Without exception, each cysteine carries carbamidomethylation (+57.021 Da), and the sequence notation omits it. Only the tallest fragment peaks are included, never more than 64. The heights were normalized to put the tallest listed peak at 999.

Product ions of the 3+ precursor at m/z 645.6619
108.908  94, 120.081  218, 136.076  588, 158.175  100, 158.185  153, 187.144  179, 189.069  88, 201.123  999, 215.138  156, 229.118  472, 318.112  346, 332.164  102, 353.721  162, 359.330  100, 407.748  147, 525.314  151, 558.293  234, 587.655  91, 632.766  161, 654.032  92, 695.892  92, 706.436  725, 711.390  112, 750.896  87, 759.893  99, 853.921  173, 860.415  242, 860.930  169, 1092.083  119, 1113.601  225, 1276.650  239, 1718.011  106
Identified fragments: 136.076 immonium Y; 187.144 TL-28 internal; 189.069 GM internal; 201.123 a2; 215.138 TL internal; 229.118 b2; 318.112 EGM internal; 525.314 y4; 711.390 y5; 750.896 y12-18^2; 759.893 y12^2; 853.921 y14^2; 1113.601 y9; 1276.650 y10
Rank 1: VEGMEIYSTTLWHLQK, probability 90%
Mods: none | Calculated mass: 1933.9608 Da | Matched intensity: 56% | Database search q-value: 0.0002 | Protein match: Cell division cycle protein 27 homolog (CDC27, P30260) | Protein positions: 533-548 | Residues the ladder does not order: V1-E2, G3-M4, E5-I6, S8-L11, H13-K16

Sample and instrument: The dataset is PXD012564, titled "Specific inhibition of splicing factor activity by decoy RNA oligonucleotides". organism=Homo sapiens. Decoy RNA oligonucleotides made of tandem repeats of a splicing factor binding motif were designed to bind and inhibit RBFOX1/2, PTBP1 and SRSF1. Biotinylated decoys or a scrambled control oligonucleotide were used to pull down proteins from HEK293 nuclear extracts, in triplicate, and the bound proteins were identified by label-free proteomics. The sample: strain: HEK293; material: nuclear extract; extract: biotinylated RNA oligonucleotide pull-down. Protease: trypsin. What were the spectra measured on? Q Exactive. Fragment peaks have been charge-reduced to 1+ wherever their charge could be determined.